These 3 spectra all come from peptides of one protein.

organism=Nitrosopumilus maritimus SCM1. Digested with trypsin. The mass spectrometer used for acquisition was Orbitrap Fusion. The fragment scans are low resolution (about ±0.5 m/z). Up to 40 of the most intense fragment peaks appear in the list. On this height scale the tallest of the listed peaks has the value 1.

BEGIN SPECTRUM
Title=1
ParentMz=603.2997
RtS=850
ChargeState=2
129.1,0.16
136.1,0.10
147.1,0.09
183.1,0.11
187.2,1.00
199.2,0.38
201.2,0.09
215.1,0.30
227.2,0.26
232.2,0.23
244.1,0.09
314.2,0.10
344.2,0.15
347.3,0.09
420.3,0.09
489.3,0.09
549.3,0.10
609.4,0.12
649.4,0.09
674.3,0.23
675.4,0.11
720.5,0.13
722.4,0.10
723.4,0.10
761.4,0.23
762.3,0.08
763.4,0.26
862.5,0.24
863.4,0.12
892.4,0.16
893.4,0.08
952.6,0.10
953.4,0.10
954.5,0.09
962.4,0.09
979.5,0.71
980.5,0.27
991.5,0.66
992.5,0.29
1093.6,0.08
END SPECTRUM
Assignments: 147.1 [y1 +K], 420.3 [y4 +SEG], 549.3 [y5 +E], 763.4 [y7 +DV], 862.5 [y8 +V], 991.5 [y9 +E], 215.1 [b2 +TI], 344.2 [b3 +E], 129.1 [y1-H2O], 187.2 [a2], 863.4 [y8 13C], 992.5 [y9 13C]
Rank 1: TIEVDVESEGK [99%]

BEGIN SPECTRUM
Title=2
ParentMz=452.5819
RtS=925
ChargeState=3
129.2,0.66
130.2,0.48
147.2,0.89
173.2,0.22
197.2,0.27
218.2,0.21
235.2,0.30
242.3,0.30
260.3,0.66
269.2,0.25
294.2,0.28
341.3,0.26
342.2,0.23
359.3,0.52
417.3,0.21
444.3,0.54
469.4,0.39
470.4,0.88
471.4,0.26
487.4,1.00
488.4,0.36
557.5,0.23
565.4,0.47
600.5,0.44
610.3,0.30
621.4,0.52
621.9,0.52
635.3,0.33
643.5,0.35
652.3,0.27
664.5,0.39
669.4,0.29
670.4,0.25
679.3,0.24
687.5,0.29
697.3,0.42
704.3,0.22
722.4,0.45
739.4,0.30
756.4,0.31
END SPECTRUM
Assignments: 147.2 [y1 +K], 260.3 [y2 +L], 359.3 [y3 +V], 487.4 [y4 +Q], 600.5 [y5 +L], 687.5 [y6 +S], 621.4 [y11^2], 669.4 [b6], 756.4 [b7 +S], 129.2 [y1-H2O], 242.3 [y2-H2O], 341.3 [y3-H2O], 469.4 [y4-H2O], 652.3 [b6-NH3], 488.4 [y4 13C]
Rank 1: NGRPEDSLQVLK [99%]

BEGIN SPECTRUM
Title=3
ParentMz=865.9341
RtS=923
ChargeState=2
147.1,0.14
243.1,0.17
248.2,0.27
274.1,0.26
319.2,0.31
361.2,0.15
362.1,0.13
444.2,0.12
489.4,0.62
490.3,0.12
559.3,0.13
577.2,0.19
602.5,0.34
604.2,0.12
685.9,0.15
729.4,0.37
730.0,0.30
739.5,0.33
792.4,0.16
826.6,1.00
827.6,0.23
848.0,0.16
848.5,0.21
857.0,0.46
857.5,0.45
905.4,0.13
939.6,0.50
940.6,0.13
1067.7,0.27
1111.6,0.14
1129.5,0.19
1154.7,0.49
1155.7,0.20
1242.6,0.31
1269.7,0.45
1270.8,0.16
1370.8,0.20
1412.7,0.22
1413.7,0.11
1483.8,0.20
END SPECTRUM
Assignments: 147.1 [y1 +K], 248.2 [y2 +T], 319.2 [y3 +A], 489.4 [y5 +GL], 602.5 [y6 +I], 739.5 [y7 +H], 826.6 [y8 +S], 939.6 [y9 +I], 1067.7 [y10 +Q], 1154.7 [y11 +S], 1269.7 [y12 +D], 1370.8 [y13 +T], 685.9 [y13^2], 729.4 [y14^2 +S], 274.1 [b3 +SGE], 361.2 [b4 +S], 577.2 [b6 +TD], 792.4 [b8 +SQ], 905.4 [b9 +I], 1129.5 [b11 +SH], 1242.6 [b12 +I], 1412.7 [b14 +GL], 1483.8 [b15 +A], 444.2 [b5-H2O], 559.3 [b6-H2O], 1111.6 [b11-H2O], 857.0 [prec-H2O^2], 490.3 [y5 13C], 827.6 [y8 13C], 940.6 [y9 13C], 1155.7 [y11 13C], 1270.8 [y12 13C], 1413.7 [b14 13C]
Rank 1: SGESTDSQISHIGLATK [99%]

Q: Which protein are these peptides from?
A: Enolase (eno, A9A429).

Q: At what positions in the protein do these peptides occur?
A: TIEVDVESEGK (20-30), NGRPEDSLQVLK (53-64), SGESTDSQISHIGLATK (361-377).

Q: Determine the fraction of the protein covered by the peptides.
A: Sequence coverage is 10% (40 of 412 residues).